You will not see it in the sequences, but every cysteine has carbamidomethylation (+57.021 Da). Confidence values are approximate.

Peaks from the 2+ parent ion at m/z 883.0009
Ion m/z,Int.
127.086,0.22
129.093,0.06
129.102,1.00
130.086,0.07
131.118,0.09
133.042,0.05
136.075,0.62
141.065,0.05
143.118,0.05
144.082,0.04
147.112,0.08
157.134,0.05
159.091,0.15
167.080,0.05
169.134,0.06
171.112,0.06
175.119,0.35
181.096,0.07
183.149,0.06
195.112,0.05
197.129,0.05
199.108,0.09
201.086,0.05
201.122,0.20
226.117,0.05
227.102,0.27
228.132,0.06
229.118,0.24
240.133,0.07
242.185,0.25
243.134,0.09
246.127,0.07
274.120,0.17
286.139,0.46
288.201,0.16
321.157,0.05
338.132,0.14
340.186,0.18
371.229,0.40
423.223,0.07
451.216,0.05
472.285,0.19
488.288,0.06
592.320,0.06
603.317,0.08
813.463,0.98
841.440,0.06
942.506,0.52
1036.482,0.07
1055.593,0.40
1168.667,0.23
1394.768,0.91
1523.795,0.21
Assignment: LKEPELLEPLMPSIR - 99%
Monoisotopic mass: 1763.9855 Da
Error: +1.0 ppm
Intensity explained: 54%
Bonds covered: 10 of 14
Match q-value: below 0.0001
From protein: Coatomer subunit beta (DPMN_050297, A0A9D4HM55)
Protein positions: 170-184
Protein's organism: Dreissena polymorpha
Neutral mass: 1763.987 Da
Stretches of unproven order: L1-K2, P4-E5, P9-L10, P12-S13
What each peak is: y1 +R = 175.119; y2 +I = 288.201; y4 +PS = 472.285; y5 +M = 603.317; y7 +PL = 813.463; y8 +E = 942.506; y9 +L = 1055.593; y10 +L = 1168.667; y12 +PE = 1394.768; y13 +E = 1523.795; b2 +LK = 242.185; b3 +E = 371.229; internal-EP-CO = 199.108; internal-SI = 201.122; internal-EP = 227.102; internal-EL = 243.134; internal-PEL = 340.186

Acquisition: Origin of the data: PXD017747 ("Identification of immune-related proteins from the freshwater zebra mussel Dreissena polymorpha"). This sample is of Dreissena polymorpha origin. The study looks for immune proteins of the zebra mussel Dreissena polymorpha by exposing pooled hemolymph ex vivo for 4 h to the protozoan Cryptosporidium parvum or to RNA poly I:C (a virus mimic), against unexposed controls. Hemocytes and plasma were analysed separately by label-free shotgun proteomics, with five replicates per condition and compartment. Enzyme used for proteolysis: trypsin. The data come from Q Exactive HF.